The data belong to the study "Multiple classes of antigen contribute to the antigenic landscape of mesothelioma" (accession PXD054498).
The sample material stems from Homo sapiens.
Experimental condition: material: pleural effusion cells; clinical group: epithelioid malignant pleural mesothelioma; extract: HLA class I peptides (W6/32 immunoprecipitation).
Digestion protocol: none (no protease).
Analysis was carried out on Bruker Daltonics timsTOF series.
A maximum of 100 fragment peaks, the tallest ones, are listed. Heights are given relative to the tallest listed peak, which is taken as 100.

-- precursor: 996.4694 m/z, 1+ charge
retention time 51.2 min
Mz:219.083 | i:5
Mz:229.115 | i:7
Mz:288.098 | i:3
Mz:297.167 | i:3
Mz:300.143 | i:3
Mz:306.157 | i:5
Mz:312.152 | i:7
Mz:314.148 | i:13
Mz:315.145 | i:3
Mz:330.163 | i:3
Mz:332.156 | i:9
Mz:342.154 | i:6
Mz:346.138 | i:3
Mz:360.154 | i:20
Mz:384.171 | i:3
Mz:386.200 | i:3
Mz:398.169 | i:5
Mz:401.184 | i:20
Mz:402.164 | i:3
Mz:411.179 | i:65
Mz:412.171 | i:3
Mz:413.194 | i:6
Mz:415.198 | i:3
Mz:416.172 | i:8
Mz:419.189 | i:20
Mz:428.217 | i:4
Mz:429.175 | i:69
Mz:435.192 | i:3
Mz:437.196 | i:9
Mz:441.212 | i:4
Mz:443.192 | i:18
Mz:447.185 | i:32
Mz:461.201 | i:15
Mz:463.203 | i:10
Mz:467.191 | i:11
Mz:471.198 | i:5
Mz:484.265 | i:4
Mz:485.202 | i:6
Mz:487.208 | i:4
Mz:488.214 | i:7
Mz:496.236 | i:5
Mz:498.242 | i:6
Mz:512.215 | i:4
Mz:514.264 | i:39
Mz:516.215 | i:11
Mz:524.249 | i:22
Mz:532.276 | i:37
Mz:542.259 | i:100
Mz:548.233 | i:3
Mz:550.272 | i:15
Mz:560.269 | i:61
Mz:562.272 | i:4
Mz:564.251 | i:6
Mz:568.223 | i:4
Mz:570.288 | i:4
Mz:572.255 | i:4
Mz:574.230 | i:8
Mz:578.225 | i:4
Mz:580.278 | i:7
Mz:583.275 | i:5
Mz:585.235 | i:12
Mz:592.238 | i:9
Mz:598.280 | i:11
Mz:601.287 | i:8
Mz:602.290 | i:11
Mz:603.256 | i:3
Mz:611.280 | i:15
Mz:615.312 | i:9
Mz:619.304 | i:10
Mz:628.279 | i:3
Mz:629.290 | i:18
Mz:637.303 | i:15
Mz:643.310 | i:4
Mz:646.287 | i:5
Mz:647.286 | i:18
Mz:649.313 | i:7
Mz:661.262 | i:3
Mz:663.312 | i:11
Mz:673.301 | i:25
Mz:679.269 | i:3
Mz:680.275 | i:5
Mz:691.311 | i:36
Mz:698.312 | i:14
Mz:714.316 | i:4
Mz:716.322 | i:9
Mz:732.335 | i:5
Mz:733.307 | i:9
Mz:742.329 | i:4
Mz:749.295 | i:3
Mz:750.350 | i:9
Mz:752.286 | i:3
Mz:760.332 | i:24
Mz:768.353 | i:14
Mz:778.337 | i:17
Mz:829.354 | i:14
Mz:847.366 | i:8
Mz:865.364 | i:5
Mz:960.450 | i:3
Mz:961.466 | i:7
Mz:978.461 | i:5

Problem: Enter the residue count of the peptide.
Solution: Number of residues: 9.

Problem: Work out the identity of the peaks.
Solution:
- y3 +SSL, 306.157
- y4 +M, 437.196
- y5 +L, 550.272
- y6 +S, 637.303
- y7 +M, 768.353
- b2 +EV, 229.115
- b3 +M, 360.154
- b4 +S, 447.185
- b5 +L, 560.269
- b6 +M, 691.311
- b7 +S, 778.337
- b8 +S, 865.364
- y4-H2O, 419.189
- y5-H2O, 532.276
- y6-H2O, 619.304
- y7-H2O, 750.350
- b4-H2O, 429.175
- b5-H2O, 542.259
- b6-H2O, 673.301
- b7-H2O, 760.332
- b8-H2O, 847.366
- a3, 332.156
- a6, 663.312
- precursor-H2O, 978.461
- MSLM internal, 463.203

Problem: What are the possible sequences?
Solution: EVMSLMSSL 0.99

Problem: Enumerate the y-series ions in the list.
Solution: y3, y4, y5, y6 and y7.

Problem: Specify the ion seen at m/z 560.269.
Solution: Ion b5 is the peak at m/z 560.269: the first 5 residues (EVMSL), charge 1+.

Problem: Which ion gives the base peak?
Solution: Peak m/z 542.259 -> b5-H2O: the first 5 residues (EVMSL), charge 1+ after loss of water.